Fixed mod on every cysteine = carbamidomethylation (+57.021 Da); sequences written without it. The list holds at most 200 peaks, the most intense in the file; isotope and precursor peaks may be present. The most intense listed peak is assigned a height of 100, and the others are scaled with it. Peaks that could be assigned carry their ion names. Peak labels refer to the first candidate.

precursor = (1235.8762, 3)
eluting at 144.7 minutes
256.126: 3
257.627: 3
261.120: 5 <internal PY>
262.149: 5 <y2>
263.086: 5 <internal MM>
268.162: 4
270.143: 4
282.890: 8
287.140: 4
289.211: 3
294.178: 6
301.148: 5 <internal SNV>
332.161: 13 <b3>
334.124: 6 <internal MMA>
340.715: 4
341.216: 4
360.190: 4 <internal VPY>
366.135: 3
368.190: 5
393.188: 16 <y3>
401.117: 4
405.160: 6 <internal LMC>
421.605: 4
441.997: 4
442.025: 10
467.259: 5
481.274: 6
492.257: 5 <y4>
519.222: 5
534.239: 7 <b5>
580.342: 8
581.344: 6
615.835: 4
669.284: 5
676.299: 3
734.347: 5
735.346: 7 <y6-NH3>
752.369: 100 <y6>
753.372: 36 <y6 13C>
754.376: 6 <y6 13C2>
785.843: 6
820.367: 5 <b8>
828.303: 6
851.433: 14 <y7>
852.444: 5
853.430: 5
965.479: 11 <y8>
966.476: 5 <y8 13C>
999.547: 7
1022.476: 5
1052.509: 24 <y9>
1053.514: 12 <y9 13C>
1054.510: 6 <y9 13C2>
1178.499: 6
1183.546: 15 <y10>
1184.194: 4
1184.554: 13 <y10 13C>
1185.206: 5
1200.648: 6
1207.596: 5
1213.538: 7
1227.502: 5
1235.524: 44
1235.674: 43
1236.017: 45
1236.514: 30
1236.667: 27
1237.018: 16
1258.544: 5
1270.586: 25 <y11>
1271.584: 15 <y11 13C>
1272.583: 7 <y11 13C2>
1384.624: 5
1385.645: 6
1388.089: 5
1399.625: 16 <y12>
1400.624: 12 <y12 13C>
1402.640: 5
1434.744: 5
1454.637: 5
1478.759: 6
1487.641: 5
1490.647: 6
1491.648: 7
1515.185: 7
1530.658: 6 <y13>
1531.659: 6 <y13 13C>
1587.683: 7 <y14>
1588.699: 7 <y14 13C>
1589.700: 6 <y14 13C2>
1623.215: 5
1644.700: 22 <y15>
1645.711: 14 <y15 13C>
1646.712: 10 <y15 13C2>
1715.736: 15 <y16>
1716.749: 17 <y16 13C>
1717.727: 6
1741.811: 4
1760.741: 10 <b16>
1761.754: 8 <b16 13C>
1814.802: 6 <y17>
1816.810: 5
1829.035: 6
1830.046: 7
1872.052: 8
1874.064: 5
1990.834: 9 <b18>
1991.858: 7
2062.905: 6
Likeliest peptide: SIMMAAQSLMCGHQDVMVAGGMESMSNVPYVMSR
Probability correct: 0.99
PTMs: only the fixed ones
Calculated monoisotopic mass: 3704.6080 Da
Intensity explained: 51%
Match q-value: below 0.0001
Protein's organism: Sparus aurata

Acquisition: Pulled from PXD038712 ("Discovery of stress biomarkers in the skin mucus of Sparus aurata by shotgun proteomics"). Taxonomy: Sparus aurata. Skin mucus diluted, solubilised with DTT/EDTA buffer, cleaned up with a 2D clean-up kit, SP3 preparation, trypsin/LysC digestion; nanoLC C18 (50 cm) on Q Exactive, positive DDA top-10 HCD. Recorded for this sample: material: skin mucus; treatment: repeated net-handling. Digested with trypsin. The mass spectrometer was Q Exactive.